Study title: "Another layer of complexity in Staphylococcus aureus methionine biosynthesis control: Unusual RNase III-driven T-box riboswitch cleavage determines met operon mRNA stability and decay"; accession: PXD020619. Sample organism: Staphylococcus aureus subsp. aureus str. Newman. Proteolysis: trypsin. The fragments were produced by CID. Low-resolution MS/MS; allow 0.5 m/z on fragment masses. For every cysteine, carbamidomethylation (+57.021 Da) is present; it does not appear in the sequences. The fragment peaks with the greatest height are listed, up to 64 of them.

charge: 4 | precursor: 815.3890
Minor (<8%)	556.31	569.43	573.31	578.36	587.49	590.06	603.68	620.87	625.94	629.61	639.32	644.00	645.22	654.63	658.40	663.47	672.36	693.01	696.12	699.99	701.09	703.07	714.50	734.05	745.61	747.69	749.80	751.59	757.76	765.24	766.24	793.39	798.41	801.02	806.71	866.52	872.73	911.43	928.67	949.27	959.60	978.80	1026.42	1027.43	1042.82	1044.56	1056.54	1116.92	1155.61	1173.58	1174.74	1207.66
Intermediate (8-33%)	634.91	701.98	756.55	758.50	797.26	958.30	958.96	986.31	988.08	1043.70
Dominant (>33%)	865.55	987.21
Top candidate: TIHEGTGAGSDFLGWVDLPVDYDK[Label:13C(6)15N(2)]EEFSR[Label:13C(6)15N(4)] (fairly high)
Modifications: a heavy SILAC label on K24 and a heavy SILAC label on R29; Formula: C133[13C]12H210N30[15N]6O49; Calculated monoisotopic mass: 3257.5272 Da; Intensity explained: 57%; Cleavages seen: 8 of 28; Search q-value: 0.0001; From protein: Glucose-6-phosphate isomerase (pgi, A6QFH3); Protein positions: 33-61; Taxon: Staphylococcus aureus; Order taken from the database: T1-T6, G7-D11, V16-D17, P19-R29
Identified fragments:
- b13-H2O++, 634.91
- b6+, 639.32
- y11++, 701.98
- b15-H2O++, 756.55
- y12++, 758.50
- y14++, 865.55
- y15++, 958.30
- y16++, 987.21
- b11+, 1026.42
- b11+ M+1, 1027.43
- y17++, 1043.70
- b12+, 1173.58